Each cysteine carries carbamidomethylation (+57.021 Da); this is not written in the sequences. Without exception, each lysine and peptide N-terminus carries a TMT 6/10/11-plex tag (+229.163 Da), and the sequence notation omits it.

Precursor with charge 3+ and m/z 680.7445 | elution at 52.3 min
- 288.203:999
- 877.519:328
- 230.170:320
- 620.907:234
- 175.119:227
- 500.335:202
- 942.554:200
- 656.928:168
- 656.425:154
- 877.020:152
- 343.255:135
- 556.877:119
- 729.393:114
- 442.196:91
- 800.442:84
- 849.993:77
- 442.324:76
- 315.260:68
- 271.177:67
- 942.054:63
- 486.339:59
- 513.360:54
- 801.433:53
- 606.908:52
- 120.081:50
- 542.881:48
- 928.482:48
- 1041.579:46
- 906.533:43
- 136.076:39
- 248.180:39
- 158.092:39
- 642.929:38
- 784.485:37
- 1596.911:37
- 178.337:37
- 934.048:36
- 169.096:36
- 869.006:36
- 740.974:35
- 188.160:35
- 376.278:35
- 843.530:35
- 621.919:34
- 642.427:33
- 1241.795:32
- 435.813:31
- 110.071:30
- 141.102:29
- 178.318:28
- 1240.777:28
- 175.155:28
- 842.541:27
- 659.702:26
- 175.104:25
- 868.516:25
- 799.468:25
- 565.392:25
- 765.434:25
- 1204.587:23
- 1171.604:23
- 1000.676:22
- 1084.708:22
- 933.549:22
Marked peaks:
175.12  y1
288.20  y2
729.39  y7
928.48  y9
1041.58  y10
343.26  b1
442.32  b2
513.36  b3
435.81  b4++
500.34  b5++
556.88  b6++
620.91  b7++
656.43  b8++
877.02  b13++
158.09  y1-NH3
271.18  y2-NH3
315.26  a1
141.10  internal AP-CO
169.10  internal AP
442.20  internal PASAD
230.17  whole tag
656.93  b8++ M+1
Sequence: LVAKEIQAPASADIR
P(correct): 0.99
Modified residues: only the fixed ones | Monoisotopic mass: 2039.2145 Da | Mass error: -1.4 ppm | Matched intensity: 63% | Backbone bonds with an ion: 10 of 14 | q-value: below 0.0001 | From protein: U3 small nucleolar RNA-interacting protein 2 (RRP9, O43818) | Organism: Homo sapiens | Measured neutral mass: 2039.212 Da | Order not shown by the fragments: P9-D13

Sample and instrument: Organism of origin: Homo sapiens. The sample: material: cultured cells. Proteolysis was carried out with trypsin. The mass spectrometer used was Orbitrap Fusion Lumos, with HCD as the fragmentation method.